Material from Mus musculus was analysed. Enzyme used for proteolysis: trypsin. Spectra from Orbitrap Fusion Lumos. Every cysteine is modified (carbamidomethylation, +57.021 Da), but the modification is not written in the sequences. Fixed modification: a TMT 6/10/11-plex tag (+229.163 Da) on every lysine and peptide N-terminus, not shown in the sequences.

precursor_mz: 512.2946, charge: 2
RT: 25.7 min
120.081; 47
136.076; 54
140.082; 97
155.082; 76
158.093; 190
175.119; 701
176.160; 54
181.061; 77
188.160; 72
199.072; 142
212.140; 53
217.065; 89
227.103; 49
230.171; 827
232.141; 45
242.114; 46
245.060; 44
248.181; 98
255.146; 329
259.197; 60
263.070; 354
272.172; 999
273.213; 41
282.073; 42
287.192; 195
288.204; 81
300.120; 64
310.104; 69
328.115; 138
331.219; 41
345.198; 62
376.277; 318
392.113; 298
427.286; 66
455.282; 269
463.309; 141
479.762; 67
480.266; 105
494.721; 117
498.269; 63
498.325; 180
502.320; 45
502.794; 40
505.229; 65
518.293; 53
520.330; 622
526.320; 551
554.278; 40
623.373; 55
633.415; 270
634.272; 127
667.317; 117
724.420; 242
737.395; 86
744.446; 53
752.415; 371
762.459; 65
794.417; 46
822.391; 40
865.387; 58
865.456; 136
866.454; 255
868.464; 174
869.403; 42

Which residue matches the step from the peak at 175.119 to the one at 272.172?
Difference 97.053, in line with proline (P) (residue mass 97.053).

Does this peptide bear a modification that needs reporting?
None to report.

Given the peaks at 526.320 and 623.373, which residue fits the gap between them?
With a residue mass of 97.053, proline (P) matches the gap of 97.053.

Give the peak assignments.
m/z 175.12: y1
m/z 272.17: y2
m/z 498.27: y4
m/z 737.40: y7
m/z 287.19: b1
m/z 455.28: b3
m/z 526.32: b4
m/z 623.37: b5
m/z 752.42: b6
m/z 158.09: y1-NH3
m/z 255.15: y2-NH3
m/z 259.20: a1
m/z 427.29: a3
m/z 498.33: a4
m/z 724.42: a6
m/z 230.17: cleaved tag

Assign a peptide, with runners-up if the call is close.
{"GPAAPEPR": "confident, 99%"}

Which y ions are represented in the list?
y1, y2, y4 and y7.

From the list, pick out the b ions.
b1, b3, b4, b5 and b6.